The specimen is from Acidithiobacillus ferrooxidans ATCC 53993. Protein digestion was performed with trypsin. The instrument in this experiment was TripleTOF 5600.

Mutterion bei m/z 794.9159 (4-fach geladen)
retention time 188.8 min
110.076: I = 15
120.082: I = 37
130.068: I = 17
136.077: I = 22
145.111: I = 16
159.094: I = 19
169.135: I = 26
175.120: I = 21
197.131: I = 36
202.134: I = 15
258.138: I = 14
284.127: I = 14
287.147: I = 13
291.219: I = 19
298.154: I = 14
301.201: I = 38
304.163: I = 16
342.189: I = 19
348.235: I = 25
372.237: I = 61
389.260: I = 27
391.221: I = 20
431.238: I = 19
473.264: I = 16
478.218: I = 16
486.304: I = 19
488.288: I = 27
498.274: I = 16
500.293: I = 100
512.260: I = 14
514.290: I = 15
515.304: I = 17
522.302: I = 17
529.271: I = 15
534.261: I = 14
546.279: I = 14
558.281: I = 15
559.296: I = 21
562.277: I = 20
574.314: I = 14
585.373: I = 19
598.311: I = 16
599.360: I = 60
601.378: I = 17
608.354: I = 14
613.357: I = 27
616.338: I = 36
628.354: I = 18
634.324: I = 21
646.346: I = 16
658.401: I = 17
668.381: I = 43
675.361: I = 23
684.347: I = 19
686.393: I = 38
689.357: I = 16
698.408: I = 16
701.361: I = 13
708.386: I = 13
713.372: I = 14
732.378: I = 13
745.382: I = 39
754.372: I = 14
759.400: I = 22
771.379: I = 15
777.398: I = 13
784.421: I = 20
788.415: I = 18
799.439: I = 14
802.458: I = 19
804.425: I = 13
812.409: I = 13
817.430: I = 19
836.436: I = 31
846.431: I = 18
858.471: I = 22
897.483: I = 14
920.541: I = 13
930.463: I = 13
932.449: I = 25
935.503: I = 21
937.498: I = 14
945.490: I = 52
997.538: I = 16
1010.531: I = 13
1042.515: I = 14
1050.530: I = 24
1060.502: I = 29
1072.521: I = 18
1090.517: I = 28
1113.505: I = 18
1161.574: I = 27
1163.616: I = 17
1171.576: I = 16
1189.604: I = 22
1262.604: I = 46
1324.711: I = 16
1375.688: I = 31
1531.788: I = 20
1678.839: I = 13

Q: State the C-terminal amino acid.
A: Arginine, R.

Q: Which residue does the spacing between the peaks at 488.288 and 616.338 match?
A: The interval measures 128.050 and matches glutamine (Q), residue mass 128.059.

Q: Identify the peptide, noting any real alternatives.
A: [iTRAQ4plex]-GVAQVSMDTGVPVIFGVLTTDSIEQAIER [high]

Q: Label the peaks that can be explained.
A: [(120.08, "imm. F"), (175.12, "y1"), (202.13, "b1"), (301.20, "b2"), (304.16, "y2"), (372.24, "b3"), (488.29, "y4"), (500.29, "b4"), (599.36, "b5"), (616.34, "y5"), (658.40, "a6"), (668.38, "b6-H2O"), (686.39, "b6"), (745.38, "y6"), (799.44, "b7-H2O"), (817.43, "b7"), (858.47, "y7"), (932.45, "b8"), (937.50, "y17-NH3^2+"), (945.49, "y8"), (1042.52, "y9-H2O"), (1072.52, "b10-H2O"), (1090.52, "b10"), (1161.57, "y10"), (1171.58, "b11-H2O"), (1189.60, "b11"), (1262.60, "y11"), (1375.69, "y12"), (1531.79, "y14"), (1678.84, "y15")]
Probably mixed in: [iTRAQ4plex]-VFPISNWTELDVWQYIAR (3+, m/z 794.41): y4 522.30, b4 601.38, b6 802.46, y6 836.44, y7 935.50, y8 1050.53, y9 1163.62